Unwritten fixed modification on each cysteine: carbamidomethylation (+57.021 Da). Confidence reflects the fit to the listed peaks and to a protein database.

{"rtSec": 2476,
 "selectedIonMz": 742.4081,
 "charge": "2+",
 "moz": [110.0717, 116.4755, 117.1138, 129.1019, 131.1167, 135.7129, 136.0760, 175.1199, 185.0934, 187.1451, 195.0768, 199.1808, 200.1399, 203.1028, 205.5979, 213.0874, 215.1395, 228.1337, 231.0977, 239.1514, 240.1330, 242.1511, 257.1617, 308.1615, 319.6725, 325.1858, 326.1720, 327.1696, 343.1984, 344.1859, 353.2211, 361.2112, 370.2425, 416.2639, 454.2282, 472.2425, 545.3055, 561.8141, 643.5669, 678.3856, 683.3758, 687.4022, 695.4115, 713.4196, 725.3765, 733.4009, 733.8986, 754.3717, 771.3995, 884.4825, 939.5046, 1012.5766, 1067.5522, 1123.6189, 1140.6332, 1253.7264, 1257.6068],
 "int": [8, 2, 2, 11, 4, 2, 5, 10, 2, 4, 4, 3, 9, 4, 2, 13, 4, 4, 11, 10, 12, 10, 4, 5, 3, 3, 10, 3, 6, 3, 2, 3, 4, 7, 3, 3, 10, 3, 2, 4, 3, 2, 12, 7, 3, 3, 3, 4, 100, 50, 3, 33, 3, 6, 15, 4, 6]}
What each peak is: y1 +R = 175.1199 | y3 +IQ = 416.2639 | y4 +E = 545.3055 | y6 +PE = 771.3995 | y7 +L = 884.4825 | y8 +K = 1012.5766 | y9 +Q = 1140.6332 | y10 +L = 1253.7264 | b2 +ET = 231.0977 | b3 +L = 344.1859 | b4 +Q = 472.2425 | b6 +KL = 713.4196 | b8 +PE = 939.5046 | y6-NH3 = 754.3717 | y9-NH3 = 1123.6189 | y9-H2O++ = 561.8141 | b2-H2O = 213.0874 | b3-H2O = 326.1720 | b4-H2O = 454.2282 | b6-H2O = 695.4115 | a2 = 203.1028 | parent-H2O++ = 733.4009 | parent-NH3++ = 733.8986 | int(TL-CO) = 187.1451 | int(TL) = 215.1395 | int(LQ) = 242.1511 | int(QK) = 257.1617 | int(TLQ-H2O) = 325.1858 | int(TLQ) = 343.1984 | int(LQK) = 370.2425
Possible peptides:
* ETLQKLPEEIQR, probability 99%
Calculated monoisotopic mass: 1482.8042 Da | Mass error: -1.7 ppm | Share of listed intensity explained: 74% | Bonds covered: 8 of 11 | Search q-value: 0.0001 | Protein: Mannosyl-oligosaccharide 1,2-alpha-mannosidase IA (MAN1A1, P33908) | Organism: Homo sapiens | Order not shown by the fragments: E1-T2, P7-E8, I10-Q11

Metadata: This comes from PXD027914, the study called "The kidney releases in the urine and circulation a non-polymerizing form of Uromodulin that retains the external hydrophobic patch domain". The origin of the sample is Homo sapiens. Recorded for this sample: material: urine; method: Orbitrap Exploris 480, FAIMS 3 compensation voltages, 180 min gradient. Proteins were proteolysed with trypsin. The experiment used HCD for fragmentation.